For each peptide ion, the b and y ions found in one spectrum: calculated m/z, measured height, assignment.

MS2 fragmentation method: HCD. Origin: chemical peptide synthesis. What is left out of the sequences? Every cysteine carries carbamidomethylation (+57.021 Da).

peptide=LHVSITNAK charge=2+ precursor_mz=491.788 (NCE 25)
732.425/100.0% [y_7] | 251.150/78.1% [b_2] | 435.246/66.2% [y_8 2+] | 633.357/44.0% [y_6] | 350.219/26.8% [b_3] |
433.241/5.2% [y_4] | 546.325/4.3% [y_5] | 147.113/3.3% [y_1] | 836.462/3.0% [b_8] | 437.251/2.3% [b_4] |
765.425/2.1% [b_7] | 869.484/2.0% [y_8] | 218.150/1.9% [y_2] | 332.193/1.7% [y_3] | 550.335/1.3% [b_5] |
651.382/0.8% [b_6] | 383.216/0.4% [b_7 2+]

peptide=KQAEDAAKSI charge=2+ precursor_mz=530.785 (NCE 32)
714.342/100.0% [b_7] | 219.134/53.3% [y_2] | 842.437/45.4% [b_8] | 465.238/42.3% [b_9 2+] | 804.410/37.1% [y_8] |
347.229/25.4% [y_3] | 643.305/22.0% [b_6] | 932.468/17.3% [y_9] | 572.267/15.5% [b_5] | 132.102/9.7% [y_1] |
489.303/9.6% [y_5] | 257.161/9.3% [b_2] | 328.198/8.8% [b_3] | 457.241/8.4% [b_4] | 604.330/8.4% [y_6] |
418.266/7.7% [y_4] | 733.373/7.2% [y_7] | 421.722/5.1% [b_8 2+] | 929.469/3.1% [b_9] | 466.738/1.2% [y_9 2+]

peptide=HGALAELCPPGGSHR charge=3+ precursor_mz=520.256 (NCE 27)
354.183/100.0% [y_7 2+] | 707.358/84.9% [y_7] | 692.373/47.0% [b_7] | 579.289/40.6% [b_6] | 610.306/35.6% [y_6] |
852.403/29.7% [b_8] | 305.656/13.3% [y_6 2+] | 346.690/11.8% [b_7 2+] | 434.198/7.8% [y_8 2+] | 513.253/6.3% [y_5] |
867.389/6.2% [y_8] | 450.246/6.1% [b_5] | 379.209/3.6% [b_4] | 175.119/2.4% [y_1] | 290.148/2.3% [b_6 2+] |
426.705/1.9% [b_8 2+] | 456.231/1.4% [y_4] | 266.125/1.4% [b_3] | 195.088/1.1% [b_2] | 980.473/0.8% [y_9] |
647.322/0.6% [y_12 2+]

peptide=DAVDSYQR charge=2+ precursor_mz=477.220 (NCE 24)
668.300/100.0% [y_5] | 187.071/51.3% [b_2] | 553.273/42.9% [y_4] | 767.368/34.9% [y_6] | 384.188/19.1% [y_6 2+] |
419.706/15.1% [y_7 2+] | 286.140/12.5% [b_3] | 175.119/10.2% [y_1] | 466.241/9.6% [y_3] | 303.178/4.6% [y_2] |
401.167/3.4% [b_4]